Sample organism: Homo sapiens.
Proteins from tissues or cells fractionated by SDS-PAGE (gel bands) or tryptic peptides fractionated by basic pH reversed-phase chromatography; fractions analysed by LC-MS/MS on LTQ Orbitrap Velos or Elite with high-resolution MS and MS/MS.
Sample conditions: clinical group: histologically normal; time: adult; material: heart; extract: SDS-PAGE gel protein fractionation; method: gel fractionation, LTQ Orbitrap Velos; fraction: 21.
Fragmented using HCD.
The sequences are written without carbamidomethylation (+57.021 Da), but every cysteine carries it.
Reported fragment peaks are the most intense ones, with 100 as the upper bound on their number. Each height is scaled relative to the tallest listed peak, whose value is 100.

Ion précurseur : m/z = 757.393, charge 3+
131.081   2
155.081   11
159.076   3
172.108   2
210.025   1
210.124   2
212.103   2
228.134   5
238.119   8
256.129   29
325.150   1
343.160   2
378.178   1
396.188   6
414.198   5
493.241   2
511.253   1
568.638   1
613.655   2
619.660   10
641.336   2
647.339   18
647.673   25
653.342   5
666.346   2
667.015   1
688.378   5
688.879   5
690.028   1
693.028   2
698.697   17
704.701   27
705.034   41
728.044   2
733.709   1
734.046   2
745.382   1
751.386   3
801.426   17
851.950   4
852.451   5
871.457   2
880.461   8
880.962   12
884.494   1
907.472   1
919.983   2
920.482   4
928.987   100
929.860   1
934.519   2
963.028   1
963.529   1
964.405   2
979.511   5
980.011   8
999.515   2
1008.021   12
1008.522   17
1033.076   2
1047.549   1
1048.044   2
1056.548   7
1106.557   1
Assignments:
y10	1106.557
y12++	688.378
y14++	801.426
y15++	851.950
y16++	880.461
y17++	928.987
y18++	979.511
y19++	1008.021
y20++	1056.548
y20+++	704.701
y21+++	733.709
b2	159.076
b3	256.129
b5	414.198
b6	511.253
y16-H2O++	871.457
y17-H2O++	919.983
y17-NH3++	920.482
y19-NH3++	999.515
y20-H2O++	1047.549
y20-NH3++	1048.044
b3-H2O	238.119
b5-H2O	396.188
b6-H2O	493.241
a2	131.081
a3	228.134
precursor-H2O+++	751.386
internal PG	155.081
internal SPGT	343.160
y12++ isotope	688.879
y20+++ isotope	705.034
y21+++ isotope	734.046
y15++ isotope	852.451
y16++ isotope	880.962
y18++ isotope	980.011
y19++ isotope	1008.522
Best hit: ASPGTPGTPELRPTFSPAFSRP
Estimated confidence: strong
Could also be: none
Elemental formula: C102H156N28O31
Calculated mass: 2269.1491 Da
Explained intensity: 77%
Protein: LIM domain-binding protein 3 (LDB3, O75112)
Protein positions: 128-149
Residues whose order the peaks leave open: P9-E10, L11-R12, P13-P22